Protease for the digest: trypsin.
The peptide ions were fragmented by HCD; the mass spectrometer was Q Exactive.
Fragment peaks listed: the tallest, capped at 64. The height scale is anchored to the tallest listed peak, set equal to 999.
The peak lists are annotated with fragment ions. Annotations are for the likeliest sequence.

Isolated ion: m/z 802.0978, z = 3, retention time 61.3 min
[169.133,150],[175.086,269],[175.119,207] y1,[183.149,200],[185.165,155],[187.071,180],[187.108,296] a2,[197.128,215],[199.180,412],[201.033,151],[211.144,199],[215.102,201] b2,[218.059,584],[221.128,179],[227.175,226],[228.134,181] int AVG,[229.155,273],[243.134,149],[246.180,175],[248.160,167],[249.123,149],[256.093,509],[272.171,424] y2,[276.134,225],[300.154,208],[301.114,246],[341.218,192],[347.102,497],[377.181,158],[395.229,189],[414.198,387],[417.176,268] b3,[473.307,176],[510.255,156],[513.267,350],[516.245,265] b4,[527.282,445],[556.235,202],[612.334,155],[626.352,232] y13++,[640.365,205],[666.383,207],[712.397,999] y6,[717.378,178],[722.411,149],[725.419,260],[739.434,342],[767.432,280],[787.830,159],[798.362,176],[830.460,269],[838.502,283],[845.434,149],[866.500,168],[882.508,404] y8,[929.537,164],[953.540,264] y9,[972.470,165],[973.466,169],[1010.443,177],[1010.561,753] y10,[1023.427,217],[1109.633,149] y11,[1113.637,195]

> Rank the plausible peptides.
DVW(ox)VVQEPLAAAVGAGLPITEPR
Confidence: 0.90